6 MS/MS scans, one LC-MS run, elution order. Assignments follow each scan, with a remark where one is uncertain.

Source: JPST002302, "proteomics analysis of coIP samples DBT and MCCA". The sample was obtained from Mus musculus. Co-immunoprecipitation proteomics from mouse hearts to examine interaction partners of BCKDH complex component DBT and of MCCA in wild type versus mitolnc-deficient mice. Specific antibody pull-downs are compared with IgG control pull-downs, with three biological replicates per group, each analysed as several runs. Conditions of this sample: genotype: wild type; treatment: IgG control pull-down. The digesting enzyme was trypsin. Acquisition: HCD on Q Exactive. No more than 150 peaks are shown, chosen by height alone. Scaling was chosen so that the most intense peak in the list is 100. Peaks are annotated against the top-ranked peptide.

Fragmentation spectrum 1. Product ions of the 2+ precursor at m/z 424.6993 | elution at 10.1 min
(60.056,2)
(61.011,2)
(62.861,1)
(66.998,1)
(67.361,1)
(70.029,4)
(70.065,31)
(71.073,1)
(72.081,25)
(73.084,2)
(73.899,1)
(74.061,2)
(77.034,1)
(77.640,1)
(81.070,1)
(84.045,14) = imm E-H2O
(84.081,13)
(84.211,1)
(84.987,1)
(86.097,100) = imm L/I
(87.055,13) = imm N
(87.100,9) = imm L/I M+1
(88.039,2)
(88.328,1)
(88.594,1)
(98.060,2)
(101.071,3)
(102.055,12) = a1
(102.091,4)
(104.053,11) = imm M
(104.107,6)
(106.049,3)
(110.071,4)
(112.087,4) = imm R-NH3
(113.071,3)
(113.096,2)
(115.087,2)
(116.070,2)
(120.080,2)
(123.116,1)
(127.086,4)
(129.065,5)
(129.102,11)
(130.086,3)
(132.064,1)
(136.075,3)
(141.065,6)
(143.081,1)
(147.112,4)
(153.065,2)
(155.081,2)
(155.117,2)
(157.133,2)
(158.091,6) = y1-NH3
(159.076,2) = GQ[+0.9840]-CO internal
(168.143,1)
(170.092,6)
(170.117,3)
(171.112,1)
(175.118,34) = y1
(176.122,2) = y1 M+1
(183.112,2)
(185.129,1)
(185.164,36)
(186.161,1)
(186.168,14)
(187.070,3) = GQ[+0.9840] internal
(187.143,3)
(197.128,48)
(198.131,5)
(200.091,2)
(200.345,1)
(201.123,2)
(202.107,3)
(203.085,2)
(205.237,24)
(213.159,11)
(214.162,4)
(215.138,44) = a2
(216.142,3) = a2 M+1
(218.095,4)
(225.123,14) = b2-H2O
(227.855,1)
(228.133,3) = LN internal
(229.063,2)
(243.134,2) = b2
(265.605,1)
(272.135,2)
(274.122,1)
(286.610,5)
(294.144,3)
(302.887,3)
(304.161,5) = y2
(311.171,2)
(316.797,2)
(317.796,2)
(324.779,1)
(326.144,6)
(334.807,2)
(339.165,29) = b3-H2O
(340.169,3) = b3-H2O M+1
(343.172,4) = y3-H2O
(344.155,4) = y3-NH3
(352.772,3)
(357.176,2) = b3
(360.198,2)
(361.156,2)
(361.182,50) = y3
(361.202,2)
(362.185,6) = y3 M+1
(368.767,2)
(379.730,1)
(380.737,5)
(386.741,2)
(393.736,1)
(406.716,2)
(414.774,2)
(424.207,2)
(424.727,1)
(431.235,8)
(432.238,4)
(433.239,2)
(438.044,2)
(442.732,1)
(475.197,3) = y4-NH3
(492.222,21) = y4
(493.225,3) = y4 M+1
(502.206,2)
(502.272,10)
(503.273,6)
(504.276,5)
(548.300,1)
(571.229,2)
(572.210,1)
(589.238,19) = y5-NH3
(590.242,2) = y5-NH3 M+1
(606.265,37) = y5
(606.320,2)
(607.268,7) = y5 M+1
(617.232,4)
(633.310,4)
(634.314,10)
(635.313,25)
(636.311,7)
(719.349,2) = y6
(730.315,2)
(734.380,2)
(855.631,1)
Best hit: ELNMGQ[+0.9840]R (almost certain, 99%)
Precursor mass error: -2.1 ppm
Share of listed intensity explained: 48%
Bonds covered: 6 of 6

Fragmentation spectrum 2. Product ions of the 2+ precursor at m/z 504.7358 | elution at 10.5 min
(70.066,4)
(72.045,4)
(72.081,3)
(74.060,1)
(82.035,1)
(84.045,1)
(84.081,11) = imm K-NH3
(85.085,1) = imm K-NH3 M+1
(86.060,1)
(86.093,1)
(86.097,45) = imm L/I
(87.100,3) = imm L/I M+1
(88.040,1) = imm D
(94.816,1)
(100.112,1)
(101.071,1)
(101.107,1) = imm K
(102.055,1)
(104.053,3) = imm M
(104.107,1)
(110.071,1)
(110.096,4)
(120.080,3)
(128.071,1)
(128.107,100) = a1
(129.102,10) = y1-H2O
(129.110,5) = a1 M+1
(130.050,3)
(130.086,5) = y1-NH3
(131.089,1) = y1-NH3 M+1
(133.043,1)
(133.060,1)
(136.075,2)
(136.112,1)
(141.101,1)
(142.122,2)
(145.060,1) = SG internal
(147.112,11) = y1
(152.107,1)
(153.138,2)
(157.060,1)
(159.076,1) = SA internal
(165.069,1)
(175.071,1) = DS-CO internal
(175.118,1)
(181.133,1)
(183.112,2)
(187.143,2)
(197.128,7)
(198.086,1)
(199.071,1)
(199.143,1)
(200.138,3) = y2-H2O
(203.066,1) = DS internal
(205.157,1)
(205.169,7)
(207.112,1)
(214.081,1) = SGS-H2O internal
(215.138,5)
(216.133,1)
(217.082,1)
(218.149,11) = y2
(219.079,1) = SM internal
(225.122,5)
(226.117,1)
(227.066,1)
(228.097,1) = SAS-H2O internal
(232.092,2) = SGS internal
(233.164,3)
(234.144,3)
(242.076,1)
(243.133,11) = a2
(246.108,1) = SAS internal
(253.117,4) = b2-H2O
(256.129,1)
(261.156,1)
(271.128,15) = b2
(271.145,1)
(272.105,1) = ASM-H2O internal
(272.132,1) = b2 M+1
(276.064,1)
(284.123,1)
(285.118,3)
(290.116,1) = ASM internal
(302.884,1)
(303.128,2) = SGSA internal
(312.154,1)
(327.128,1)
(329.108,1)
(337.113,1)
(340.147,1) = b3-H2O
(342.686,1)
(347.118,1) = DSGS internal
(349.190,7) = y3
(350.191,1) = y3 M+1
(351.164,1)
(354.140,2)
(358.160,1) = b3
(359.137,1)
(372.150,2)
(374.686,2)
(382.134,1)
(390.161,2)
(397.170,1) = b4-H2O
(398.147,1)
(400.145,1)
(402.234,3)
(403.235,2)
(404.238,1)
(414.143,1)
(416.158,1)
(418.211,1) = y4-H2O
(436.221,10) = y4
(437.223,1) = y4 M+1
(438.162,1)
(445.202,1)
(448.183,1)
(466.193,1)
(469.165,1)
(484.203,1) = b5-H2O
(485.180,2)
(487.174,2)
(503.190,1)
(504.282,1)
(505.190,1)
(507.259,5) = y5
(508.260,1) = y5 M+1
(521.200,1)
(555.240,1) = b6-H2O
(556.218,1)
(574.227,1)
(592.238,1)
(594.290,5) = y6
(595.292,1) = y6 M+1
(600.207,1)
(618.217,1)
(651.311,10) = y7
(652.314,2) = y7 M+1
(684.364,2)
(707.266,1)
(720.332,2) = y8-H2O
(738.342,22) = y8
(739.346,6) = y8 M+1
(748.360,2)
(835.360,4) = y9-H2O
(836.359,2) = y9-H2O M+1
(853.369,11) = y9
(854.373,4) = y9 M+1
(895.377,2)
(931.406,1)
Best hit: [+42.0106]-LDSGSASMAK (highly likely, 85%); none of these (less likely, 15%)
Precursor mass error: -2.3 ppm
Share of listed intensity explained: 71%
Bonds covered: 9 of 9

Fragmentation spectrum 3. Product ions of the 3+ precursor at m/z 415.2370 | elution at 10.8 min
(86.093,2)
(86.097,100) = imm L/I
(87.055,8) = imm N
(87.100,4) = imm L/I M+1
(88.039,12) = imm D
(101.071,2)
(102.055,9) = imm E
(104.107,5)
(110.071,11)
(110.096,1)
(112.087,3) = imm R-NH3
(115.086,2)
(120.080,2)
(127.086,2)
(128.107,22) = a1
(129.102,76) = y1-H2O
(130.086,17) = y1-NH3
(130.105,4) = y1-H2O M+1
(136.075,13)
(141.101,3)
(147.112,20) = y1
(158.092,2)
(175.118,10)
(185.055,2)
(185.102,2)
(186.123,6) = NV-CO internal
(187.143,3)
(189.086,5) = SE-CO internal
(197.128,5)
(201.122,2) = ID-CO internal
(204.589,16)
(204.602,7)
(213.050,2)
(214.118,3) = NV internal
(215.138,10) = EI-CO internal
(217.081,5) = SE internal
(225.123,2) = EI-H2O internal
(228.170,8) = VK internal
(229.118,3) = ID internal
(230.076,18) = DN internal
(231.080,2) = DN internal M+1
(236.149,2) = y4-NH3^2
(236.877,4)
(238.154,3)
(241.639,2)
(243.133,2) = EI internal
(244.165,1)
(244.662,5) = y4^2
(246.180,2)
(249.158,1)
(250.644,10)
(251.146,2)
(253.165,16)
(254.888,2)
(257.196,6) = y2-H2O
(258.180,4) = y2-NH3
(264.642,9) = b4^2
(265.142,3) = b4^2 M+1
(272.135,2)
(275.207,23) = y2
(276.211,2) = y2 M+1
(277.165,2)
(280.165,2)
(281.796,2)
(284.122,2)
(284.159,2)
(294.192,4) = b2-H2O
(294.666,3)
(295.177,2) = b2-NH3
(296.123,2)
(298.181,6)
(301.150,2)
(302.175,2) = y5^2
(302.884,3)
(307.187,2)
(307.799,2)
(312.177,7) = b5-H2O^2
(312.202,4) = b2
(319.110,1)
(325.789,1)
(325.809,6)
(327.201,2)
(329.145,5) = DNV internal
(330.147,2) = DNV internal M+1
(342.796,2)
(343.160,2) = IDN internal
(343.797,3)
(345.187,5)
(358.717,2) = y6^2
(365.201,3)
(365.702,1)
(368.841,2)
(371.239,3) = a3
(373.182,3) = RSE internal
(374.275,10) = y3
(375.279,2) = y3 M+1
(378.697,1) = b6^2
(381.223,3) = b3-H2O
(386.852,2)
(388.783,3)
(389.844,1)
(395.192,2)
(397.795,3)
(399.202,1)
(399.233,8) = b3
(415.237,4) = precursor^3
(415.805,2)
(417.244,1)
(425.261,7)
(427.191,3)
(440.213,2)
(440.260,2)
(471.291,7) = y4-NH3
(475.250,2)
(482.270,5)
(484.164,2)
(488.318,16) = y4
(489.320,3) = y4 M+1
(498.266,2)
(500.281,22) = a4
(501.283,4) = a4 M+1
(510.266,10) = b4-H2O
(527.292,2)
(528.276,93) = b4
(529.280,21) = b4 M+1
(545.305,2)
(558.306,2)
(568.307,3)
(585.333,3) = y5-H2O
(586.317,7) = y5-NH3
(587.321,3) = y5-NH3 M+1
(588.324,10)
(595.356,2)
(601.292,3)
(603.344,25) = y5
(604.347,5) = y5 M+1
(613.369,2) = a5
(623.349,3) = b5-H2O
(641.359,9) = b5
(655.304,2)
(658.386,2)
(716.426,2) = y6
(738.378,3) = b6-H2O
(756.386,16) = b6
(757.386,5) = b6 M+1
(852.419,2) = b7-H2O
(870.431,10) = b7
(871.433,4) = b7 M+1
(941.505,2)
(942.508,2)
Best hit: [+42.0106]-LRSEIDNVKK (highly likely, 90%)
Precursor mass error: -3.2 ppm
Share of listed intensity explained: 73%
Bonds covered: 8 of 9

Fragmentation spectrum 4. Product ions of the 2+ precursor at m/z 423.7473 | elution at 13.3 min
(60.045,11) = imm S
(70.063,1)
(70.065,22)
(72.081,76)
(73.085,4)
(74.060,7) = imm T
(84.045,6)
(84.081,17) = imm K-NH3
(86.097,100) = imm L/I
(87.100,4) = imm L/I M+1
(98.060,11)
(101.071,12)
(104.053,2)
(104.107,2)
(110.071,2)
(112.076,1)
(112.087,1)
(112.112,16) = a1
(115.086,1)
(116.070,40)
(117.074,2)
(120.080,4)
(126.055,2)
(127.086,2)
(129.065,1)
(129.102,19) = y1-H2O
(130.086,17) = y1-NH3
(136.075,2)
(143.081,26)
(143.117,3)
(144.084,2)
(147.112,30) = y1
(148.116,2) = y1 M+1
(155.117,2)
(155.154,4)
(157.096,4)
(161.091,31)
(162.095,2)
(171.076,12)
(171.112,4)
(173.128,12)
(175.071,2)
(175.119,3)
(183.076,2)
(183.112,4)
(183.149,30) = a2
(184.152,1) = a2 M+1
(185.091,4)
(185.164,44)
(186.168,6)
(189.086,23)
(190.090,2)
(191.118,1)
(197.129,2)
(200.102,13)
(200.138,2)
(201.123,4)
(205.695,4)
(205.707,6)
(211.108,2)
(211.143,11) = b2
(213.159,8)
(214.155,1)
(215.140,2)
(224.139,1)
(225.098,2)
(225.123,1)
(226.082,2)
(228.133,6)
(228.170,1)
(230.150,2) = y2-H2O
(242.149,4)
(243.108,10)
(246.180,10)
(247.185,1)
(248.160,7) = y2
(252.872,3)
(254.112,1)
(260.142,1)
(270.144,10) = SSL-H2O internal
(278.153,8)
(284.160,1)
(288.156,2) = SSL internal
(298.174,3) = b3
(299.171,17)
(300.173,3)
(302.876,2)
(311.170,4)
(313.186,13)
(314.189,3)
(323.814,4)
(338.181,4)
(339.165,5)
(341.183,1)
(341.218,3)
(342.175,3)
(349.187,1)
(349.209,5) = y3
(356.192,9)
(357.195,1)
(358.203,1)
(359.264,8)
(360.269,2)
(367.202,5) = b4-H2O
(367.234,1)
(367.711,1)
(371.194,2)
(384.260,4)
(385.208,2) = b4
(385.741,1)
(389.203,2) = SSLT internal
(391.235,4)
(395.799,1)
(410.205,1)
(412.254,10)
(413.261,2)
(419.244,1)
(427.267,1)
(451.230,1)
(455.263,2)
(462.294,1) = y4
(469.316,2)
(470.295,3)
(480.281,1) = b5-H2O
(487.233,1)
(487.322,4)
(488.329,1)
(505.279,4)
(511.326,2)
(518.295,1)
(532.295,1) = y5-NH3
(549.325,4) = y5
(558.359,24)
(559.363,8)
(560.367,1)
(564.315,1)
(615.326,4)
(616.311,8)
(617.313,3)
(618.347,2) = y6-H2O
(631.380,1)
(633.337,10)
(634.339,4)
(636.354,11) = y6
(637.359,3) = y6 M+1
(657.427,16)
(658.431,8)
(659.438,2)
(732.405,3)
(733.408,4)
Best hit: [+26.0157]-LASSLTTK (more likely than not, 70%); LVQNIMK with an M+1 precursor (less likely, 5%); none of these (less likely, 25%)
Another sequence also explains some of the peaks.

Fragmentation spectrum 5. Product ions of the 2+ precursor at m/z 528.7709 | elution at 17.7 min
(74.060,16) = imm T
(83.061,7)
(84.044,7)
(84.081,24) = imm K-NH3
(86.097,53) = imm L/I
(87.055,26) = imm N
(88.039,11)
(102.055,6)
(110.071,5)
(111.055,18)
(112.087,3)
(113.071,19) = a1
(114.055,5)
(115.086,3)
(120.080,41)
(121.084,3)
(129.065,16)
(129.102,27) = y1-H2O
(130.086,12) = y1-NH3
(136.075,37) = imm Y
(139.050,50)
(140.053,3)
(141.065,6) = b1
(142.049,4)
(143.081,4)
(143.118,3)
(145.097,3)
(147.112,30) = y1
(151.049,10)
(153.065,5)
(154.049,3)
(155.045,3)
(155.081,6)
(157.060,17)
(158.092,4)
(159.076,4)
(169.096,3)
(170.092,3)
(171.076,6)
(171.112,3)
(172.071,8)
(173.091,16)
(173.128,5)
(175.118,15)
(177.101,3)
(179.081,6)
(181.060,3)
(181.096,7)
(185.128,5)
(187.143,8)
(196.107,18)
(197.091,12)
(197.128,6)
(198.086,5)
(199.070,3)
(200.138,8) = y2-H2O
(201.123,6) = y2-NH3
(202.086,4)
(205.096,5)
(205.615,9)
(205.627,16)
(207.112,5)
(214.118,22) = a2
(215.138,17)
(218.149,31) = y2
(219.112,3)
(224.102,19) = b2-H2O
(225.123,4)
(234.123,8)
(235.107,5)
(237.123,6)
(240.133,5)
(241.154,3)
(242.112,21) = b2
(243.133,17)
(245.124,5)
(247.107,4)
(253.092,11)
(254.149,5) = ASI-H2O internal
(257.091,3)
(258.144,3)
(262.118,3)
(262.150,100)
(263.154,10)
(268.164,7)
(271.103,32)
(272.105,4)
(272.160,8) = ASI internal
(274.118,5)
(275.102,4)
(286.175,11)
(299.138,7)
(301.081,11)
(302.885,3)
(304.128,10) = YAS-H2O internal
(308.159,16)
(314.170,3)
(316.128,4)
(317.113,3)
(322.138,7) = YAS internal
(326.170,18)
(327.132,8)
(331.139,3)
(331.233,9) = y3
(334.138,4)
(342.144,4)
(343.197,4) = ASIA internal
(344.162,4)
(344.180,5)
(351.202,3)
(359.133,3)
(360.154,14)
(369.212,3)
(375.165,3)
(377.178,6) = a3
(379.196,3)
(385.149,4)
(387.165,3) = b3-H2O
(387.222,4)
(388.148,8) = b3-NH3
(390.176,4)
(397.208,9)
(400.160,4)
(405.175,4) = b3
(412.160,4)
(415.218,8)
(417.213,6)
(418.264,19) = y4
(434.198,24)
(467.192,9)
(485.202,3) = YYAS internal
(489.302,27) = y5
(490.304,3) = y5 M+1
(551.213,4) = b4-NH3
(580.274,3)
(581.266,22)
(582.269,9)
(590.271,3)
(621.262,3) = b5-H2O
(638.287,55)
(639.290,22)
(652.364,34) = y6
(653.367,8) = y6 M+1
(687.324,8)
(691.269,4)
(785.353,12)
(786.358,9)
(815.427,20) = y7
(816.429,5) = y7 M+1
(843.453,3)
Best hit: [+26.0157]-NTYYASIAK (highly likely, 85%); none of these (less likely, 15%)
Precursor mass error: -1.4 ppm
Share of listed intensity explained: 35%
Bonds covered: 8 of 8

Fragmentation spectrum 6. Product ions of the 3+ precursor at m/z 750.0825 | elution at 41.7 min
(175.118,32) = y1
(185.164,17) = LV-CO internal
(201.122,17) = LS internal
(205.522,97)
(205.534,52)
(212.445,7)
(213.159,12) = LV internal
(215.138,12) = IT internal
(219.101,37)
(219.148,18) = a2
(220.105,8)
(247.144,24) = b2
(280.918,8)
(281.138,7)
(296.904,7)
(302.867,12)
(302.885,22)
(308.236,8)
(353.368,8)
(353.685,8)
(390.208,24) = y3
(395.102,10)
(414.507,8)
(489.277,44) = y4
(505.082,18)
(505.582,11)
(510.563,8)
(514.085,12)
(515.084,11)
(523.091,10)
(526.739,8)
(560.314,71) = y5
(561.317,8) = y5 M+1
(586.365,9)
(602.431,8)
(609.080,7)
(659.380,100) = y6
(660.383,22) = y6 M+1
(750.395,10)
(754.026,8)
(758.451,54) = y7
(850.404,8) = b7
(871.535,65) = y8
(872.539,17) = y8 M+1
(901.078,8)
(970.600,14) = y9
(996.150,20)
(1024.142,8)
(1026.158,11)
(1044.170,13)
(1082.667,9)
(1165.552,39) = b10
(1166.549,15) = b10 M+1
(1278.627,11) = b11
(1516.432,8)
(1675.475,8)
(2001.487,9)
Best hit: VFITNGW[+31.9898]LSDLVIVVAVTNR (more likely than not, 80%); none of these (less likely, 20%)